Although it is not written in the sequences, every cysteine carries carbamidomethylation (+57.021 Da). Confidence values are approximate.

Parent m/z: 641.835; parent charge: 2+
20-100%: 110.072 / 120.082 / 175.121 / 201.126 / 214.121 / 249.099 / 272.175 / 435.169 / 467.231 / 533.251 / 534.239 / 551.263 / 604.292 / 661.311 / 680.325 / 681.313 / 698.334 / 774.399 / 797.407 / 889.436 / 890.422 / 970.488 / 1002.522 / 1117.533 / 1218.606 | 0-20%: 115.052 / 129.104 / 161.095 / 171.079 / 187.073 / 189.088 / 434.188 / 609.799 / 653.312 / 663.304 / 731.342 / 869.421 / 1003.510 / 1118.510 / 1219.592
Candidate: GGVVTTAFYDPR [medium]
Precursor neutral mass: 1281.655 Da
Peak annotations: y1+ 175.12 | y2+ 272.18 | y7+ 869.42 | b2+ 115.05 | b3+ 214.12 | imm(F) 120.08

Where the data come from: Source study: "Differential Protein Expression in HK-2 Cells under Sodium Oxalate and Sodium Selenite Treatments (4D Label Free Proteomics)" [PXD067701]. The sample originates from Homo sapiens. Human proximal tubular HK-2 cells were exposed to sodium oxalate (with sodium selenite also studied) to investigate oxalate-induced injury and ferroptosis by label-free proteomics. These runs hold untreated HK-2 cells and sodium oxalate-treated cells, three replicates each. Sample details: strain: HK-2; material: cells; treatment: sodium oxalate. Digestion: trypsin. Measured on Q Exactive (HCD).